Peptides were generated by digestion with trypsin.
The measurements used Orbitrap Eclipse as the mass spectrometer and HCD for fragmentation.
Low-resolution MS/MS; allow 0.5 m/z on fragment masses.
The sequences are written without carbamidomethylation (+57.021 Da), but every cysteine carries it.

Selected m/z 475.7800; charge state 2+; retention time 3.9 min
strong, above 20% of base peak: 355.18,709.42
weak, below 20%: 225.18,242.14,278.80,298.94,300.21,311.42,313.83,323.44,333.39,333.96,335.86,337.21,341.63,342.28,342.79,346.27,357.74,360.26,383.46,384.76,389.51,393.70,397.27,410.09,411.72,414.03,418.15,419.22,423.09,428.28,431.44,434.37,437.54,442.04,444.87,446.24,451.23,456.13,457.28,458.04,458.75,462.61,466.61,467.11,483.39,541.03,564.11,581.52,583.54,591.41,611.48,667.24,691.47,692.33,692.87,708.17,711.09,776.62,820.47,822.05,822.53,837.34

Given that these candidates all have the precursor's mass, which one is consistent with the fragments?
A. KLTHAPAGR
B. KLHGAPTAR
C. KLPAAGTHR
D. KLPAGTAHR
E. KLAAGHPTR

The answer is D.

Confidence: 0.99
Fragment annotation: y3 (383.46), y7 (709.42), y7^2 (355.18), y8 (822.53), y8^2 (411.72), b2 (242.14), b4 (410.09), y7-NH3 (692.33), b2-NH3 (225.18)